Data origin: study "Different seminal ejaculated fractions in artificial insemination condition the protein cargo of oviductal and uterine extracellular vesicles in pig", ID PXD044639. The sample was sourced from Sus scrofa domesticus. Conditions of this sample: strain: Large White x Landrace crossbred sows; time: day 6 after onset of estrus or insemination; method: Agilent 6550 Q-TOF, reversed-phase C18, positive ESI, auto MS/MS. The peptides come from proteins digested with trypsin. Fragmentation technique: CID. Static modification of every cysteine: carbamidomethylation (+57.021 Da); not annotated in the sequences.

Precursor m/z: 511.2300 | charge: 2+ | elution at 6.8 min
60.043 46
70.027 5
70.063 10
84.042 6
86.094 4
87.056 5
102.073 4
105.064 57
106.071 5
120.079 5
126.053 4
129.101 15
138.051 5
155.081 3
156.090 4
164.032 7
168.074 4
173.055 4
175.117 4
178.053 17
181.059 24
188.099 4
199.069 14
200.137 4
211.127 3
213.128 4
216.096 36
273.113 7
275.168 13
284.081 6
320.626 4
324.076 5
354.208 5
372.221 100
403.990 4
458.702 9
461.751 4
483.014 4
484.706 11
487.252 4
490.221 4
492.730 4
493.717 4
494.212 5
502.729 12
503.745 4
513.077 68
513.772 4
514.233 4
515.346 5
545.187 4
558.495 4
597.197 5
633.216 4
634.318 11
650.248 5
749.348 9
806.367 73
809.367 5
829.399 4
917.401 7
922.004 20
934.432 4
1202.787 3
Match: SQGDFDPGAK (99%)
Modifications: none | Theoretical neutral mass: 1020.4512 Da | Precursor error: -5.7 ppm | Matched intensity: 50% | Cleavages seen: 7 of 9 | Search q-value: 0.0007 | Neutral mass: 1020.445 Da | Order not shown by the fragments: G8-K10
Peak annotations: S immonium = 60.043, P immonium = 70.063, F immonium = 120.079, y1-H2O = 129.101, internal PG = 155.081, internal GD = 173.055, b2-NH3 = 199.069, b2 = 216.096, y3 = 275.168, y4 = 372.221, y5 = 487.252, p-NH3++ = 502.729, b6-NH3 = 633.216, y6 = 634.318, b6 = 650.248, y7 = 749.348, y8 = 806.367, y9-NH3 = 917.401, y9 = 934.432